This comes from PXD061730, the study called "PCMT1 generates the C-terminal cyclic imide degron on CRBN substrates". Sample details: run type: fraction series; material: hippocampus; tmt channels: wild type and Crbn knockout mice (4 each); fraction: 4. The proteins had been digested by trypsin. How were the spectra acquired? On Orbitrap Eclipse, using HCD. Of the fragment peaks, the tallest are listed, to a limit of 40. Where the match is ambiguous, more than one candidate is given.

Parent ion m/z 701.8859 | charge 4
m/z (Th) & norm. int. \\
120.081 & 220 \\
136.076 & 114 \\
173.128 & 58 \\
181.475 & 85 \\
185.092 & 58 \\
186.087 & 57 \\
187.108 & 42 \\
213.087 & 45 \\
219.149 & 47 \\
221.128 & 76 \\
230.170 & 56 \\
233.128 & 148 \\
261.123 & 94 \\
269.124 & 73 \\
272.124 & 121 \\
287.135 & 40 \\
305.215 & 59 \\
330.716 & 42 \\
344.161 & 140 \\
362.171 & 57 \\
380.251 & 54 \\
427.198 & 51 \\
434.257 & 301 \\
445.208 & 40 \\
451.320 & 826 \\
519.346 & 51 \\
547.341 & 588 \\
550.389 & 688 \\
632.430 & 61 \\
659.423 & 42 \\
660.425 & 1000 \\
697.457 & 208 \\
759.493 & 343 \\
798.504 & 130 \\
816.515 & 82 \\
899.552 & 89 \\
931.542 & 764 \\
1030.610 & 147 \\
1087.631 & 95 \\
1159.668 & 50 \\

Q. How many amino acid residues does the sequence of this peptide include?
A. It has 20 residues.

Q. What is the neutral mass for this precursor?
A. Neutral mass = 4 × (m/z − 1.00728) = 2803.514 Da.

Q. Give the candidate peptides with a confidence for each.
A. (+304.21)-EILVGDVGQTVDDPYTTFVK(+304.21) - 99%

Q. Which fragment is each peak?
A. 120.081 [immonium F] | 136.076 [immonium Y] | 185.092 [int. DP-CO] | 186.087 [int. GQ] | 213.087 [int. DP] | 233.128 [int. PY-CO] | 261.123 [int. PY] | 269.124 [int. GQT-H2O] | 272.124 [int. VGD] | 287.135 [int. GQT] | 305.215 [intact tag] | 344.161 [int. PYT-H2O] | 362.171 [int. PYT] | 434.257 [b1] | 451.320 [y1] | 519.346 [a2] | 547.341 [b2] | 550.389 [y2] | 632.430 [a3] | 660.425 [b3] | 697.457 [y3] | 759.493 [b4] | 798.504 [y4] | 816.515 [b5] | 899.552 [y5] | 931.542 [b6] | 1030.610 [b7] | 1087.631 [b8] | 1159.668 [y7]

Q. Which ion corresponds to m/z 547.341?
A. The signal at m/z 547.341 corresponds to b2, namely the first 2 residues (EI), charge 1+.

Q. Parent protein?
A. Cofilin-1 (Cfl1, P18760, Mus musculus), residues 54 to 73.